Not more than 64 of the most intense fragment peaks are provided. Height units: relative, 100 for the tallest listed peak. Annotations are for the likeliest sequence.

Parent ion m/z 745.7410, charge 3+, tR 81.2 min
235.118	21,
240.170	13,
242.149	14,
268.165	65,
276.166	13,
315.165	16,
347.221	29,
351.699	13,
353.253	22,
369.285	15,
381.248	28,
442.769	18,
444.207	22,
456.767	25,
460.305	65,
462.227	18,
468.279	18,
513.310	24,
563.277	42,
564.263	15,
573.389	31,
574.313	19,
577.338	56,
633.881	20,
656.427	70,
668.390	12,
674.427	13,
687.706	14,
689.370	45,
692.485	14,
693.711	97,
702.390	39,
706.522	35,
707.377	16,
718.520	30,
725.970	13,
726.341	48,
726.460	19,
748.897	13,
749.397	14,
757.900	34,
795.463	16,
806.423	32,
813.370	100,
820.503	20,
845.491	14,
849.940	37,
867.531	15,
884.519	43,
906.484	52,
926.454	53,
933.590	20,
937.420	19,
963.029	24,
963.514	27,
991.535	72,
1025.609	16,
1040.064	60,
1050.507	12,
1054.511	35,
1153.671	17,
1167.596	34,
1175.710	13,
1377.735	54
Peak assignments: 462.227 [y4+], 563.277 [y5+], 726.341 [y6+], 813.370 [y7+], 926.454 [y8+], 1054.511 [y9+], 1167.596 [y10+], 1377.735 [y12+], 689.370 [y12++], 757.900 [y13++], 806.423 [y14++], 849.940 [y15++], 906.484 [y16++], 963.029 [y17++], 991.535 [y18++], 1040.064 [y19++], 693.711 [y19+++], 748.897 [y13-H2O++], 268.165 [int. PGL], 381.248 [int. PGLL], 468.279 [int. PGLLS], 749.397 [y13-H2O++ isotope]
Peptide: [Carbamyl]-IPGLLSPHPLLQLSYTATDR
Probability correct: 99%
PTMs: carbamylation on the N-terminus; Precursor error: -2.1 ppm; Share of listed intensity explained: 50%; From protein: Fatty acid synthase (FASN, P49327); Neutral mass: 2234.201 Da

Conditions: Sample origin: Homo sapiens. Proteins were subjected to digestion with trypsin. For these spectra the fragmentation method was HCD.